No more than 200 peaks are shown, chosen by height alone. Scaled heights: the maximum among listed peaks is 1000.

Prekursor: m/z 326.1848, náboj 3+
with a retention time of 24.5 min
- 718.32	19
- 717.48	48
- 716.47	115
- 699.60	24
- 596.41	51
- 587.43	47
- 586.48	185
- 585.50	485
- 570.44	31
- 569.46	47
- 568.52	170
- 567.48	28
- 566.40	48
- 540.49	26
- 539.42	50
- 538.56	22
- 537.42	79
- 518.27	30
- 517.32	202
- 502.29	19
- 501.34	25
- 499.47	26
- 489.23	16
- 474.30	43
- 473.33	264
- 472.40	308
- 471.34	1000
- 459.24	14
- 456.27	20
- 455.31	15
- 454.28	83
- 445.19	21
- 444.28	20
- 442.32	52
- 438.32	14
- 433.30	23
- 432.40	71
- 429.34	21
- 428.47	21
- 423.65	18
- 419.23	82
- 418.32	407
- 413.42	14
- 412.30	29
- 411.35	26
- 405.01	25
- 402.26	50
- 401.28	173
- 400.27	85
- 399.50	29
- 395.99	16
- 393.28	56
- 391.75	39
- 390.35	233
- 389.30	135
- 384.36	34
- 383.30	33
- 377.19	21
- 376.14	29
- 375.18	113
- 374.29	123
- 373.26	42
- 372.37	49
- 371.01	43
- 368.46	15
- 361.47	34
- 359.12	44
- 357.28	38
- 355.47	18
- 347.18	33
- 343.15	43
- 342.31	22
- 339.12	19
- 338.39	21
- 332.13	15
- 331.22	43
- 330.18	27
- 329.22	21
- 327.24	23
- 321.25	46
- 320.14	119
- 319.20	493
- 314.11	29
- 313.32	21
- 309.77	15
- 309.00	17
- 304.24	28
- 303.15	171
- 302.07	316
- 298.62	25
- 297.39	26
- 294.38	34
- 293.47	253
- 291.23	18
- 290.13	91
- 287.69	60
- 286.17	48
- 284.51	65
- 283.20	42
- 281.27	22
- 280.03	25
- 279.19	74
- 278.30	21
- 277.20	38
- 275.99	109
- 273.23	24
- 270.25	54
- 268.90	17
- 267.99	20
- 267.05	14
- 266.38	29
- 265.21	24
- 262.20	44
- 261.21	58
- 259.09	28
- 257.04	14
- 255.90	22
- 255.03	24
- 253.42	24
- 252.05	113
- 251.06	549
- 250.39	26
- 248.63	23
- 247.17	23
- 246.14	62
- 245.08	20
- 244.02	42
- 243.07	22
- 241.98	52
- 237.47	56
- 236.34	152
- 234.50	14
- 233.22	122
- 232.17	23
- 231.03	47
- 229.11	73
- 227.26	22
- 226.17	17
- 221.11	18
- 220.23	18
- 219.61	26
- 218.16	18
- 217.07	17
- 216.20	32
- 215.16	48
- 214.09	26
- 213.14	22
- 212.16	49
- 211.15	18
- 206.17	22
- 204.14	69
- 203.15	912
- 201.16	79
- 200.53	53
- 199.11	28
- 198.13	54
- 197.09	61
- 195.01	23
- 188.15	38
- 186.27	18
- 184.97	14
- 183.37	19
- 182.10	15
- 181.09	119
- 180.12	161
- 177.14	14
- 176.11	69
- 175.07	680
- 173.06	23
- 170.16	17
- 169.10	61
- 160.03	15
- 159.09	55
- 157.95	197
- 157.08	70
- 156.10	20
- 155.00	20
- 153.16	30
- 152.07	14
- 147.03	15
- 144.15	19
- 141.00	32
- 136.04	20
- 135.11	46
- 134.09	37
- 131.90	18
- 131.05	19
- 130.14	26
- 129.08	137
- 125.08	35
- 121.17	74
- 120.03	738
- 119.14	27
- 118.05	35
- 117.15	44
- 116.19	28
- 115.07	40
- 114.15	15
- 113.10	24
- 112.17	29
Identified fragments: Imm-F at 120.03 | y4^3+ or y1-NH3 at 157.95 | y1 at 175.07 | a2 at 233.22 | y4^2+ at 236.34 | b2 at 261.21 | y5^2+ or b5-H2O^2+ at 293.47 | b5^2+ at 302.07 | y3 at 374.29 | y4 at 471.34 | y4 13C at 472.40 | y5 at 585.50 | y5 13C at 586.48 | y6 at 716.47 | y6 13C at 717.48
Candidate: IFMNPAKR
Assignment confidence: high, 99%
Chemical formula: C44H73N13O10S; Backbone bonds with an ion: 5 of 7; Protein match: Phosphate ABC transporter ATP-binding protein (pstB, A0A1S1P803); Measured neutral mass: 975.533 Da; Residues whose order the peaks leave open: I1-F2, A6-K7

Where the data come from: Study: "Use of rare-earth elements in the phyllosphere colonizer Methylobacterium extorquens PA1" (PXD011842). Sample: Methylorubrum extorquens PA1. Recorded for this sample: strain: PA1; material: bacterial cells. Digestion of the proteins employed trypsin. Mass spectrometer: Orbitrap Fusion. Fragmentation method: HCD. MS2 resolution: low (0.5 m/z tolerance).